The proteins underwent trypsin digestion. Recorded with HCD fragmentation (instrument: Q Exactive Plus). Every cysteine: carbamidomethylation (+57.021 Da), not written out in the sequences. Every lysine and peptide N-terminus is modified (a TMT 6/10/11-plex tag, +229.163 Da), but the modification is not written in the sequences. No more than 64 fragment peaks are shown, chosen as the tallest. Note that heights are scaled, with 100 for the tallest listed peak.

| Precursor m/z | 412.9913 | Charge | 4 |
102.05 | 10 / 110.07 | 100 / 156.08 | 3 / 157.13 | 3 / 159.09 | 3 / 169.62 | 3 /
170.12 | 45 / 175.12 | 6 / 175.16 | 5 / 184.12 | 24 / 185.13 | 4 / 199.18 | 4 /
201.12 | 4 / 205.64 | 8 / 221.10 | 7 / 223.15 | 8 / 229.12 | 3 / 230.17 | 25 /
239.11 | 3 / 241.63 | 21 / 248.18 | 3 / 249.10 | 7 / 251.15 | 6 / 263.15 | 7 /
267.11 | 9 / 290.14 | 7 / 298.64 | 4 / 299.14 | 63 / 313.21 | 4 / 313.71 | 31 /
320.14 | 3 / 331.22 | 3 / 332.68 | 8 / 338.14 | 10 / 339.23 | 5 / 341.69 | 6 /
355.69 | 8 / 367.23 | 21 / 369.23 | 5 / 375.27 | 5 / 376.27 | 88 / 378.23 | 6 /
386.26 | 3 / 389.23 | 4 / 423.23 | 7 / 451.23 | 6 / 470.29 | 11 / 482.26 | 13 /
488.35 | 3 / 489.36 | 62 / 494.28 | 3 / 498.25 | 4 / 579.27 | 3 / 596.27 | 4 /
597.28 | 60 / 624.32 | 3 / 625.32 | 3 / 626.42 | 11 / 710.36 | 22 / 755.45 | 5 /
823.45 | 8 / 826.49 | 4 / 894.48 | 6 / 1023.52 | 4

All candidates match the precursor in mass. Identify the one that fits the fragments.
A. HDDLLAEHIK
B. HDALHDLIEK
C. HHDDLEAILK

A

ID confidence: 99%
Ions assigned: 102.05 = immonium E, 110.07 = immonium H, 157.13 = int LA-CO, 184.12 = b1²⁺, 185.13 = int LA, 201.12 = int DL-CO, 223.15 = int HI-CO, 229.12 = int DL, 230.17 = tag ion, 239.11 = int EH-CO, 241.63 = b2²⁺, 249.10 = int EH-H2O, 251.15 = int HI, 267.11 = int EH, 290.14 = b3-H2O²⁺, 299.14 = b3²⁺, 313.71 = y3²⁺, 320.14 = int AEH-H2O, 338.14 = int AEH, 339.23 = a1, 355.69 = b4²⁺, 367.23 = b1, 369.23 = y4-H2O²⁺, 376.27 = y1, 378.23 = y4²⁺, 451.23 = int LAEH, 470.29 = y6²⁺, 482.26 = b2, 489.36 = y2, 579.27 = b3-H2O, 597.28 = b3, 626.42 = y3, 710.36 = b4, 755.45 = y4, 823.45 = b5, 826.49 = y5, 894.48 = b6